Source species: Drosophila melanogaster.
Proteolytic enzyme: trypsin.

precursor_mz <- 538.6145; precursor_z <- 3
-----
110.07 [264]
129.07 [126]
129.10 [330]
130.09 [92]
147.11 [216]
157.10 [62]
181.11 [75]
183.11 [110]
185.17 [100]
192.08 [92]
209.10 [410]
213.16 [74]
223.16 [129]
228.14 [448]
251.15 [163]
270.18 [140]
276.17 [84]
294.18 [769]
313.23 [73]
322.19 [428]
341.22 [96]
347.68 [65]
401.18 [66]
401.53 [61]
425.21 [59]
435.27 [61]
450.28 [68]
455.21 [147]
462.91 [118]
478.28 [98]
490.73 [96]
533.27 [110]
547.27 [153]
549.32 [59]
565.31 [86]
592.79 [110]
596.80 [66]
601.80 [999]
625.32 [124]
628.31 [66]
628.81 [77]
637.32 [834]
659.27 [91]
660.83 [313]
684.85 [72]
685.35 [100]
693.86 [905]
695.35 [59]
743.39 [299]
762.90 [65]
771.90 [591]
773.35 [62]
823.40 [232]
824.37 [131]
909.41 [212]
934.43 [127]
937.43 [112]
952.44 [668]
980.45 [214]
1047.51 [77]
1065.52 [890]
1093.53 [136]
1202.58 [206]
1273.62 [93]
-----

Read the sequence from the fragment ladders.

Precursor (3+) at m/z 538.6145: neutral mass 1612.822 Da.

The y ions, taken from the C-terminus, build up from water plus a proton (19.018):
y1 147.11: +128.09 = K
y2 294.18: +147.07 = F
y4 565.31: +271.13 = possibly D + R (order not shown)
y6 823.40: +258.09 = a mass that would fit E + E
y7 952.44: +129.04 = E
y8 1065.52: +113.08 = L/I
y9 1202.58: +137.06 = H
y10 1273.62: +71.04 = A
From the final y ion to the full peptide (MH+): 340.21 = an unassigned stretch

From a start of one proton (1.007), the b ions read from the N-terminal end:
b? 129.07: +128.06 = possibly Q, or A + G (order not shown)
b? 228.14: +99.07 = V
b? 341.22: +113.08 = L/I
b? 549.32: +208.10 = possibly A + H (order not shown)

So far the sequence reads [128.06 Da]VLAHLE[258.09 Da][271.13 Da]FK, with masses in place of the unread parts. Any L could be I.

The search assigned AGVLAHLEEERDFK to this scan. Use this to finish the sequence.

AG accounts for the 128.06 gap (calc. 128.059).
EE accounts for the 258.09 gap (calc. 258.085).
RD accounts for the 271.13 gap (calc. 271.128).
Its calculated mass is 1612.821 Da, and the precursor gives 1612.822.

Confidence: very high
Fragment ions: imm(H) = 110.07, b2 = 129.07, y1-H2O = 129.10, y1-NH3 = 130.09, y1 = 147.11, GV internal = 157.10, AH-CO internal = 181.11, VL-CO internal = 185.17, AH internal = 209.10, VL internal = 213.16, HL-CO internal = 223.16, b3 = 228.14, HL internal = 251.15, GVL internal = 270.18, y2-H2O = 276.17, y2 = 294.18, a4 = 313.23, LAH internal = 322.19, b4 = 341.22, y5^2+ = 347.68, ERD internal = 401.18, LAHL internal = 435.27, y11^3+ = 462.91, y8^2+ = 533.27, b6 = 549.32, y4 = 565.31, y9-H2O^2+ = 592.79, y9^2+ = 601.80, y10-H2O^2+ = 628.31, y10-NH3^2+ = 628.81, y10^2+ = 637.32, b12^2+ = 660.83, y11-H2O^2+ = 684.85, y11-H2O^2+ M+1 = 685.35, y11^2+ = 693.86, y12^2+ = 743.39, y13-H2O^2+ = 762.90, y13^2+ = 771.90, y6 = 823.40, y7-H2O = 934.43, y7 = 952.44, y8-H2O = 1047.51, y8 = 1065.52, y9 = 1202.58, y10 = 1273.62